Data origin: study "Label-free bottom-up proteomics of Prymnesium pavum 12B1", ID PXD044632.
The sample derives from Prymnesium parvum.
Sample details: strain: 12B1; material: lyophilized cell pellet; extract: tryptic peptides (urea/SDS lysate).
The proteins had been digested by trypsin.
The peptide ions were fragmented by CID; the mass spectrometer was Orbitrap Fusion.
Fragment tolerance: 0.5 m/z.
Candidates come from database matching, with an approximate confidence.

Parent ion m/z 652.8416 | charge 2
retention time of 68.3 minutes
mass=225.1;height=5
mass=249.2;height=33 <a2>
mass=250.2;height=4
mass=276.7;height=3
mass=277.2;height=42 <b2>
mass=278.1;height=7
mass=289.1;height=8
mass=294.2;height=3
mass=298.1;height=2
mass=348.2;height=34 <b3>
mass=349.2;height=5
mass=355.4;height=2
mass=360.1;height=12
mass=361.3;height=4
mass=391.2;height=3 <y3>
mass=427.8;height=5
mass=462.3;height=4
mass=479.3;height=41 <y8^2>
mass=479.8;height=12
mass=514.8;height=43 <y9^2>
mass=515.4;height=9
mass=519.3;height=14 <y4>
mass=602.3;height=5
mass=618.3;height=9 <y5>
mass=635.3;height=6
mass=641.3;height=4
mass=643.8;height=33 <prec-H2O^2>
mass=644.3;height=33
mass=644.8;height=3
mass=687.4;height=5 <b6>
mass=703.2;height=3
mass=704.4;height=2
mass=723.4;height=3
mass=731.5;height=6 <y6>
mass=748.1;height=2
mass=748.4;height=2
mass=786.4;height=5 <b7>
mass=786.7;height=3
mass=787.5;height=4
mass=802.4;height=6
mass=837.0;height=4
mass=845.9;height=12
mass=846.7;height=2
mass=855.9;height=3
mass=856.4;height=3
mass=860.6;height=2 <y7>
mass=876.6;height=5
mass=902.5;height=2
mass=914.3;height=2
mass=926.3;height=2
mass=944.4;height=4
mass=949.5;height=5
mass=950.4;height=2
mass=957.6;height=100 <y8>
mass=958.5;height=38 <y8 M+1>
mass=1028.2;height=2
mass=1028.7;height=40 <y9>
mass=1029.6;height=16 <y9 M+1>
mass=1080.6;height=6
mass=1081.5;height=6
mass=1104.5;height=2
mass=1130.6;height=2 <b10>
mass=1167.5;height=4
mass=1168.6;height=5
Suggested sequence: YLAPELVQTDR (99%)
Mods: none
Chemical formula: C58H93N15O19
Explained intensity: 67%
Cleavages seen: 8 of 10
Protein: Protein kinase domain-containing protein (AB1Y20_010448, A0AB34INQ3)
Organism: Prymnesium parvum
Observed mass: 1303.669 Da
Order not fixed by the main ion series: Y1-L2, T9-D10